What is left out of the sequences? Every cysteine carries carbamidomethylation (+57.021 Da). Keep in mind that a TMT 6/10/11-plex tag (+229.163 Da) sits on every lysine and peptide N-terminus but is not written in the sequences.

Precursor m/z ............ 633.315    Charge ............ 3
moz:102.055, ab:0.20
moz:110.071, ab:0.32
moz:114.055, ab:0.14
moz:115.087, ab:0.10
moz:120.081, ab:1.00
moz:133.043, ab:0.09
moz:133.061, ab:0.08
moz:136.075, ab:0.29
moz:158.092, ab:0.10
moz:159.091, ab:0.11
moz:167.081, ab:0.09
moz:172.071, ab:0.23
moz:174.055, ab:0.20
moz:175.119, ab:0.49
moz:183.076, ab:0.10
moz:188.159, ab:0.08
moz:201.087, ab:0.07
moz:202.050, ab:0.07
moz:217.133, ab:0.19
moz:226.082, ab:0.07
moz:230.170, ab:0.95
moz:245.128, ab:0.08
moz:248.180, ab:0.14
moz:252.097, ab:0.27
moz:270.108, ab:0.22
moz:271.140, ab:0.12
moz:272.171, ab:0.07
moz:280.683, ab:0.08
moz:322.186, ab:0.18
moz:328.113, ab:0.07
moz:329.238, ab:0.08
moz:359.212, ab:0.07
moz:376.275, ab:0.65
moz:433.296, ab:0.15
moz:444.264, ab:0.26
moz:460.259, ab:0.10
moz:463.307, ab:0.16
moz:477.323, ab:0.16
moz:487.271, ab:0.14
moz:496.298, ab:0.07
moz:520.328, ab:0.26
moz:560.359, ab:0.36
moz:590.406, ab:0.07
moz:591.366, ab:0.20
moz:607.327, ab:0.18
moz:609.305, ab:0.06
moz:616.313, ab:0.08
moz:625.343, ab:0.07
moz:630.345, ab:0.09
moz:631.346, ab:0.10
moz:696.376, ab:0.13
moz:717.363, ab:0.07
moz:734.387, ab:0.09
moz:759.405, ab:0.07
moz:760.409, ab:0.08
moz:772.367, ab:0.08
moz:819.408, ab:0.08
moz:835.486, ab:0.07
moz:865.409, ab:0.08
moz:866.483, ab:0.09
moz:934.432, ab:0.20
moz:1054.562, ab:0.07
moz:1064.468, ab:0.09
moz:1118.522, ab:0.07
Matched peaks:
  376.275 y1
  463.307 y2
  560.359 y3
  280.683 y3++
  359.212 b1
  460.259 b2
  607.327 b3
  819.408 b5
  934.432 b6
  272.171 y3-NH3++
  328.113 internal PDD
  102.055 immonium E
  120.081 immonium F
  133.043 immonium C(cam)
  230.170 whole tag
Proposed sequence: ETFPDDPCFPSK
P(correct): 99%
Molecular formula: C80[13C]8H130N16[15N]2O26S | Share of listed intensity explained: 39% | Protein match: Structural maintenance of chromosomes flexible hinge domain-containing protein 1 (Smchd1, Q6P5D8) | Residues: 437-448 | Precursor neutral mass: 1896.923 Da | Order taken from the database: P4-D5, P7-F9

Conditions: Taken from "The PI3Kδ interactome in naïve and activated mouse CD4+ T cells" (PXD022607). The analysed material came from Mus musculus. Recorded for this sample: material: CD4+ T cell blasts; extract: streptavidin affinity purification; mixed: p110δ-AviTag vs control pull-down, unstimulated vs TCR-stimulated. The digesting enzyme was trypsin. Note that the data were acquired on Q Exactive Plus with HCD fragmentation.